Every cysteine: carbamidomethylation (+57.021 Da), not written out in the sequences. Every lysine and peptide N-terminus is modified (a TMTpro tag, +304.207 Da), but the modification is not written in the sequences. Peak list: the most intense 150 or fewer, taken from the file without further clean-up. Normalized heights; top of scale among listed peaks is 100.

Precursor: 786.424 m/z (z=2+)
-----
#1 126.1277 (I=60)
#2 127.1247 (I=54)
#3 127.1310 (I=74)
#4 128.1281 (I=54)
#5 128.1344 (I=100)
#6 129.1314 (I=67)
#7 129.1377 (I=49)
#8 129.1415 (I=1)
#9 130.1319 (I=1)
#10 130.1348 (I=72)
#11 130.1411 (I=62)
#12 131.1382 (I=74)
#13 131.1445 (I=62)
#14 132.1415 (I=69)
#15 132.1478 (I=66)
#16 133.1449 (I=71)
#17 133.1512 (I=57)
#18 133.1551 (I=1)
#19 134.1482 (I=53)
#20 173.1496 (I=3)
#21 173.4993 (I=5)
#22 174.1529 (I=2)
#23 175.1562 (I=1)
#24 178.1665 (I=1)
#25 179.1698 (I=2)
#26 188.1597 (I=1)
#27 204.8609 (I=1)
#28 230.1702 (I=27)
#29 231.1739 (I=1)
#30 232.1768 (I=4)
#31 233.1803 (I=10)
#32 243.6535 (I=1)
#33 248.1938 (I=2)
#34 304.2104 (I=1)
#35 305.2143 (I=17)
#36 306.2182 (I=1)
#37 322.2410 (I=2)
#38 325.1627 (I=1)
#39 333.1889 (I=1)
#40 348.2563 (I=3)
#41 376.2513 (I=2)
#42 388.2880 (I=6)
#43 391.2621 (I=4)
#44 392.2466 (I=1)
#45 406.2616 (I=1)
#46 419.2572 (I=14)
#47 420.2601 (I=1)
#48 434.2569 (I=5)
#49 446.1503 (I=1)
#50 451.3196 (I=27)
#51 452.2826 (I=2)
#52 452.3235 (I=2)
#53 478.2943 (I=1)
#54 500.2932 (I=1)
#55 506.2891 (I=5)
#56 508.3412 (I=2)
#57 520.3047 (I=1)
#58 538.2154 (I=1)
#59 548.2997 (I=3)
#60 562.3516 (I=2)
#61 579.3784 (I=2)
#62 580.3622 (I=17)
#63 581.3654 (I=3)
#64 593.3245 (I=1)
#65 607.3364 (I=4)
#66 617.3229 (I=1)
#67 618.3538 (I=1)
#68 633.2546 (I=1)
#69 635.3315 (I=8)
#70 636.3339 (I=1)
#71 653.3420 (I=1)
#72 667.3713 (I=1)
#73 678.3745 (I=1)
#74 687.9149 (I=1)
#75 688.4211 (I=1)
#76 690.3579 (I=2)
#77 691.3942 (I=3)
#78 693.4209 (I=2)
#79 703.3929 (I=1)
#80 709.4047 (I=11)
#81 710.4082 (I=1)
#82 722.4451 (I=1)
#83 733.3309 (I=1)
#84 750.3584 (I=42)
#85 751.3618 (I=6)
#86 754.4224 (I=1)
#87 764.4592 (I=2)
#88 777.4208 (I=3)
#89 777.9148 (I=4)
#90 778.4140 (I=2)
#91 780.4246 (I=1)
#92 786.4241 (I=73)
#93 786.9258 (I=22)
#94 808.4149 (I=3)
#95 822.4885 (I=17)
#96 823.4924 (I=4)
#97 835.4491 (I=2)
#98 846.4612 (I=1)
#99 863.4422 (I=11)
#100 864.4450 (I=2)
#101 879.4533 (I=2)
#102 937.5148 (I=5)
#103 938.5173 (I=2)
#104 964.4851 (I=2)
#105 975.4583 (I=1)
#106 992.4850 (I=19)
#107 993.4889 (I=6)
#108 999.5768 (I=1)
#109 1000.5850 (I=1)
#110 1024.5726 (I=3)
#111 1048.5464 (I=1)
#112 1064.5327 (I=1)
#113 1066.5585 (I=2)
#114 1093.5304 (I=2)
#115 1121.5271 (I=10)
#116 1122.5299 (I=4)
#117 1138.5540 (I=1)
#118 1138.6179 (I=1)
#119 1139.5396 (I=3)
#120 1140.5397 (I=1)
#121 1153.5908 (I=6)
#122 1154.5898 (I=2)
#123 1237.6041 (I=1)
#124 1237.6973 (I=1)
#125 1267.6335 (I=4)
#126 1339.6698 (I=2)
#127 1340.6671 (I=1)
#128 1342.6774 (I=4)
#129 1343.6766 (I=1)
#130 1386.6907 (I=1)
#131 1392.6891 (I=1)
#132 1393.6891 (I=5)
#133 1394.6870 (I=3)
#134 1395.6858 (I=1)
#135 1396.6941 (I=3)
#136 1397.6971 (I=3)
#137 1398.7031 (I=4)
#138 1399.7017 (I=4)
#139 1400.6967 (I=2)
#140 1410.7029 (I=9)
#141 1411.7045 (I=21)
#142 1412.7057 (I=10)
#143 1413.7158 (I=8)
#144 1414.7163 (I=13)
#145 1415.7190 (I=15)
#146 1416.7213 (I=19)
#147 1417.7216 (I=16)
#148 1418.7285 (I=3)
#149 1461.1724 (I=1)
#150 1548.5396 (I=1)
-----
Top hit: NSEDLEEK
Match confidence: 0.99
Modified residues: only the fixed ones
Chemical formula: C54[13C]14H112N12[15N]4O25
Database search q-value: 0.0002
Neutral mass: 1570.833 Da
Ions assigned:
126.1277,tag reporter
127.1247,tag reporter
127.1310,tag reporter
128.1281,tag reporter
128.1344,tag reporter
129.1314,tag reporter
129.1377,tag reporter
129.1415,tag reporter
130.1319,tag reporter
130.1348,tag reporter
130.1411,tag reporter
131.1382,tag reporter
131.1445,tag reporter
132.1415,tag reporter
132.1478,tag reporter
133.1449,tag reporter
133.1512,tag reporter
133.1551,tag reporter
134.1482,tag reporter
305.2143,whole tag
306.2182,whole tag M+1
391.2621,a1
419.2572,b1
420.2601,b1 M+1
451.3196,y1
452.3235,y1 M+1
478.2943,a2
506.2891,b2
562.3516,y2-H2O
580.3622,y2
581.3654,y2 M+1
607.3364,a3
617.3229,b3-H2O
635.3315,b3
636.3339,b3 M+1
691.3942,y3-H2O
709.4047,y3
710.4082,y3 M+1
733.3309,b4-NH3
750.3584,b4
751.3618,b4 M+1
777.4208,precursor-H2O++
777.9148,precursor-NH3++
778.4140,precursor-NH3++ M+1
786.4241,precursor++
786.9258,precursor++ M+1
822.4885,y4
823.4924,y4 M+1
835.4491,a5
863.4422,b5
864.4450,b5 M+1
937.5148,y5
938.5173,y5 M+1
964.4851,a6
975.4583,b6-NH3
992.4850,b6
993.4889,b6 M+1
1048.5464,y6-H2O
1066.5585,y6
1093.5304,a7
1121.5271,b7
1122.5299,b7 M+1
1153.5908,y7
1154.5898,y7 M+1

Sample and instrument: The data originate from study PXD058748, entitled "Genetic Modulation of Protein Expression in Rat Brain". Biological source: Rattus norvegicus. Experimental condition: material: whole brain. Digestion enzyme: trypsin. Measured on Orbitrap Fusion (HCD).